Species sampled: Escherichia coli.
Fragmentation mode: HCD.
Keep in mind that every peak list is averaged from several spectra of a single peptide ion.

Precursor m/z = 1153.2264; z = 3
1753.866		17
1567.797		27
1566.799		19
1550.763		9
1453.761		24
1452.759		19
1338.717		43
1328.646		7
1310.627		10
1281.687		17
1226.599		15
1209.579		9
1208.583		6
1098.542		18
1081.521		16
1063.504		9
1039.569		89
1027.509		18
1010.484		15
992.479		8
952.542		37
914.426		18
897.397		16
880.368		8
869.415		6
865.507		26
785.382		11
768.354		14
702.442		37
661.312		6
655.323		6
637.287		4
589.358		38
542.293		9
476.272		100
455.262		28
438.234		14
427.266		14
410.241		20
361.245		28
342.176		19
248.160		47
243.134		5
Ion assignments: 248.160 y2+ +TK; 361.245 y3+ +I; 476.272 y4+ +D; 589.358 y5+ +I; 702.442 y6+ +L; 865.507 y7+ +Y; 952.542 y8+ +S; 1039.569 y9+ +S; 1281.687 y11+ +EL; 1338.717 y12+ +G; 1453.761 y13+ +N[Deamidated]; 1567.797 y14+ +N; 1753.866 y15+ +W; 992.479 y17++ +TE; 342.176 b4+; 455.262 b5+ +L; 542.293 b6+ +S; 785.382 b8+ +NE; 914.426 b9+ +E; 1027.509 b10+ +L; 1098.542 b11+ +A; 1226.599 b12+ +Q; 1550.763 y14-NH3+; 1328.646 y23-NH3++; 438.234 b5-NH3+; 768.354 b8-NH3+; 897.397 b9-NH3+; 1010.484 b10-NH3+; 1081.521 b11-NH3+; 1208.583 b12-H2O+; 1209.579 b12-NH3+; 1310.627 b13-NH3+; 427.266 a5+; 243.134 internal-EL
Possible identities:
1. GGLNLSNEELAQTFTEWNN[Deamidated]GELSSYLIDITK (leaning, 75%)
2. GGLNLSNEELAQTFTEWN[Deamidated]NGELSSYLIDITK (doubtful, 20%)
The fragments leave the site open.